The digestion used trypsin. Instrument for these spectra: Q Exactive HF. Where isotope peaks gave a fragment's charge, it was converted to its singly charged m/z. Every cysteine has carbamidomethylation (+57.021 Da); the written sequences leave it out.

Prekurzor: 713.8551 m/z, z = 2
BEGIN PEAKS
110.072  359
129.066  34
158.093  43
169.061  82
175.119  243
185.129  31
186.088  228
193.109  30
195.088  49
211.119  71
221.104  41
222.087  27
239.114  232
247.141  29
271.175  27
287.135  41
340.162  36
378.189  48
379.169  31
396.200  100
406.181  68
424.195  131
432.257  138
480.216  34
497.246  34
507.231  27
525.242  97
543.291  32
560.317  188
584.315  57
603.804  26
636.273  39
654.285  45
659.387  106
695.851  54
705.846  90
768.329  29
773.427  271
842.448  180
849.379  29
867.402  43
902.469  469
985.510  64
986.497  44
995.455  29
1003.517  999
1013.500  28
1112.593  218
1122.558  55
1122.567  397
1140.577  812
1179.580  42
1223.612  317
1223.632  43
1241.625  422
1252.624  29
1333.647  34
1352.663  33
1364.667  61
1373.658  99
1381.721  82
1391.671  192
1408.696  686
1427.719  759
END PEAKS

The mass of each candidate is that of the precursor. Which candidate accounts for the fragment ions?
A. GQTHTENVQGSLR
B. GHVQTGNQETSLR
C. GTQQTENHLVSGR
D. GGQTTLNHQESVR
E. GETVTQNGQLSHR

Candidate A. Series b and y, matched ions: 17 for A, 2 for B, 3 for C, 2 for D and 1 for E.

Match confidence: confident, 99%
Peak labels: y1 at 175.119, y4 at 432.257, y5 at 560.317, y6 at 659.387, y7 at 773.427, y8 at 902.469, y9 at 1003.517, y10 at 1140.577, y11 at 1241.625, b2 at 186.088, b3 at 287.135, b4 at 424.195, b5 at 525.242, b6 at 654.285, b7 at 768.329, b8 at 867.402, b9 at 995.455, y2-NH3 at 271.175, y5-NH3 at 543.291, y9-H2O at 985.510, y9-NH3 at 986.497, y10-H2O at 1122.567, y11-H2O at 1223.612, y12-NH3 at 1352.663, b2-NH3 at 169.061, b4-H2O at 406.181, b5-H2O at 507.231, b6-H2O at 636.273, b8-H2O at 849.379, a2 at 158.093, a4 at 396.200, a5 at 497.246, internal-TH-CO at 211.119, internal-TH-H2O at 221.104, internal-TH at 239.114, internal-THT at 340.162, Imm-H at 110.072